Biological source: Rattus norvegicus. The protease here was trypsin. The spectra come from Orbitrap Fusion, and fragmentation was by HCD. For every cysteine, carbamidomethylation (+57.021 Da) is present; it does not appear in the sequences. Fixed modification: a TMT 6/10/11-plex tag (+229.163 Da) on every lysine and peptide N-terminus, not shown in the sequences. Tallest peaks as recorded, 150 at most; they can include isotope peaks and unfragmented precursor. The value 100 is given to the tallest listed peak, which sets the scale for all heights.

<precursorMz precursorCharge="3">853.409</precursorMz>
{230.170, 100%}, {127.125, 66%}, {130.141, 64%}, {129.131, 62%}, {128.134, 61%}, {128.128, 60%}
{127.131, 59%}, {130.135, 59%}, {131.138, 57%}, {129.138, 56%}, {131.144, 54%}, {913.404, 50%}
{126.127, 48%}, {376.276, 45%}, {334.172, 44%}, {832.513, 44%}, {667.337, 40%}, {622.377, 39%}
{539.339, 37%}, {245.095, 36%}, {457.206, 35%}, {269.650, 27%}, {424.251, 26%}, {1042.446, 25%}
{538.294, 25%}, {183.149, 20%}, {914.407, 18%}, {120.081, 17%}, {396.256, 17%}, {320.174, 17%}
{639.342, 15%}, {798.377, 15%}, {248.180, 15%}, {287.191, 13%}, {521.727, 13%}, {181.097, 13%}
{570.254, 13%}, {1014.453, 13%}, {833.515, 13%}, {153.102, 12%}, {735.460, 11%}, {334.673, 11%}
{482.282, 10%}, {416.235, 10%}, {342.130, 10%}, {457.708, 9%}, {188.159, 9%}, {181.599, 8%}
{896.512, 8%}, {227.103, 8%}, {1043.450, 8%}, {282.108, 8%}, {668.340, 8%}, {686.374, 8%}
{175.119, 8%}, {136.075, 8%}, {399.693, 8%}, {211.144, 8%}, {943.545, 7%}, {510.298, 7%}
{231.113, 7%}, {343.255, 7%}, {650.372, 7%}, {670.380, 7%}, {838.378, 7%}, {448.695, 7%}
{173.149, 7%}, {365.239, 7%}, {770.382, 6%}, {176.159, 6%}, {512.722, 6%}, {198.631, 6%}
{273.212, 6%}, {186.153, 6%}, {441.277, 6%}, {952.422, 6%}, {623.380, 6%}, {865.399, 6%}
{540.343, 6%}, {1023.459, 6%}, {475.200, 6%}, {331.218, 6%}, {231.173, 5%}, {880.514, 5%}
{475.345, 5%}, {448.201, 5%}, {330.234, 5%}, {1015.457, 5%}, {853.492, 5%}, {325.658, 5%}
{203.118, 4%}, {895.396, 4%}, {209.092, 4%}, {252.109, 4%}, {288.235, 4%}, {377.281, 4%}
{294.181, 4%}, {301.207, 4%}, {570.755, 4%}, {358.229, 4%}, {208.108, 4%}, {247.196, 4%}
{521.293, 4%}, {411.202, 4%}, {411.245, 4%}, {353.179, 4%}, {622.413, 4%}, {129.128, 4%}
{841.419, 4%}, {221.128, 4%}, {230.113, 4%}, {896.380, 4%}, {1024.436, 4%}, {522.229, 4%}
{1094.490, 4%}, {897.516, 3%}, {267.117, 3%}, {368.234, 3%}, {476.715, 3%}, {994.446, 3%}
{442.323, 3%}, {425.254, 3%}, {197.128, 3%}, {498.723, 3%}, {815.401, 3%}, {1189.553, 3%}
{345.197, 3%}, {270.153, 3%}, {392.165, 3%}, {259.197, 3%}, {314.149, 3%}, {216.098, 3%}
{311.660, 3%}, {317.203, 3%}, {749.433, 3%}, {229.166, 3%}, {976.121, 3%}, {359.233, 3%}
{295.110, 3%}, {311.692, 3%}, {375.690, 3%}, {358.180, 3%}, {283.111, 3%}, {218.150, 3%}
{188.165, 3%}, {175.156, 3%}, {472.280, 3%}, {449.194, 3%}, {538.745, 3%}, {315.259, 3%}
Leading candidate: GHNEMDEPM(+15.99)FTQPLM(+15.99)YK [99%]
Modified residues: oxidation on M9 and oxidation on M15 | Calculated mass: 2557.2057 Da | Matched intensity: 81% | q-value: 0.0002
Annotated peaks:
* 376.276 = y_1
* 539.339 = y_2
* 686.374 = y_3
* 896.512 = y_5
* 287.191 = b_1
* 424.251 = b_2
* 538.294 = b_3
* 269.650 = b_3++
* 667.337 = b_4
* 334.172 = b_4++
* 798.377 = b_5
* 399.693 = b_5++
* 913.404 = b_6
* 457.206 = b_6++
* 1042.446 = b_7
* 521.727 = b_7++
* 570.254 = b_8++
* 622.377 = y_3-CH4SO
* 735.460 = y_4-CH4SO
* 832.513 = y_5-CH4SO
* 325.658 = b_4-NH3++
* 895.396 = b_6-H2O
* 896.380 = b_6-NH3
* 448.201 = b_6-H2O++
* 448.695 = b_6-NH3++
* 1024.436 = b_7-H2O
* 512.722 = b_7-H2O++
* 259.197 = a_1
* 396.256 = a_2
* 510.298 = a_3
* 639.342 = a_4
* 770.382 = a_5
* 1014.453 = a_7
* 183.149 = int. PL-CO
* 209.092 = int. EP-H2O
* 211.144 = int. PL
* 227.103 = int. EP
* 230.113 = int. TQ
* 245.095 = int. PM(+15.99)
* 252.109 = int. HN
* 267.117 = int. M(+15.99)F-CO
* 295.110 = int. M(+15.99)F
* 342.130 = int. DEP
* 358.180 = int. PLM(+15.99)
* 392.165 = int. PM(+15.99)F
* 120.081 = immonium F
* 136.075 = immonium Y
* 230.170 = cleaved tag
* 126.127 = tag reporter
* 127.125 = tag reporter
* 127.131 = tag reporter
* 128.128 = tag reporter
* 128.134 = tag reporter
* 129.128 = tag reporter
* 129.131 = tag reporter
* 129.138 = tag reporter
* 130.135 = tag reporter
* 130.141 = tag reporter
* 131.138 = tag reporter
* 131.144 = tag reporter
* 231.173 = cleaved tag isotope
* 270.153 = b_3++ isotope
* 334.673 = b_4++ isotope
* 377.281 = y_1 isotope
* 425.254 = b_2 isotope
* 449.194 = b_6-NH3++ isotope
* 457.708 = b_6++ isotope
* 522.229 = b_7++ isotope
* 540.343 = y_2 isotope
* 570.755 = b_8++ isotope
* 623.380 = y_3-CH4SO isotope
* 668.340 = b_4 isotope
* 833.515 = y_5-CH4SO isotope
* 897.516 = y_5 isotope
* 914.407 = b_6 isotope
* 1015.457 = a_7 isotope
* 1043.450 = b_7 isotope